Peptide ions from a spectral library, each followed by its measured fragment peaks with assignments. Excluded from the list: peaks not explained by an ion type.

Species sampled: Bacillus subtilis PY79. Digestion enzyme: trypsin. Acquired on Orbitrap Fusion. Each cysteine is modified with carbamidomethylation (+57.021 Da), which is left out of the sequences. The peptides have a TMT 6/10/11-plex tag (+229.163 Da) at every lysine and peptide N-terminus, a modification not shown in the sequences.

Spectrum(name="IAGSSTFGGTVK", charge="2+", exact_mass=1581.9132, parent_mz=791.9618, mass=[1240.6801, 1207.6559, 1169.6410, 1108.5901, 1025.5814, 1007.5418, 950.5172, 938.5522, 893.4973, 865.5012, 837.5079, 746.4285, 728.4196, 718.4307, 690.4373, 645.3796, 633.4159, 576.3937, 558.3462, 475.3459, 471.3141, 414.2926, 376.2768, 343.2551, 315.2602, 230.1706], relInt=[22, 5, 15, 14, 6, 11, 6, 9, 8, 5, 14, 12, 4, 5, 20, 8, 10, 5, 10, 12, 10, 15, 33, 46, 36, 100], assignment=["y11", "b11", "y10", "b10", "y8", "b9", "b8", "y7", "b7", "a7", "y6", "b6", "b6-H2O", "a6", "y5", "b5", "y4", "y3", "b4", "y2", "b3", "b2", "y1", "b1", "a1", "whole tag"])
ID confidence: 99%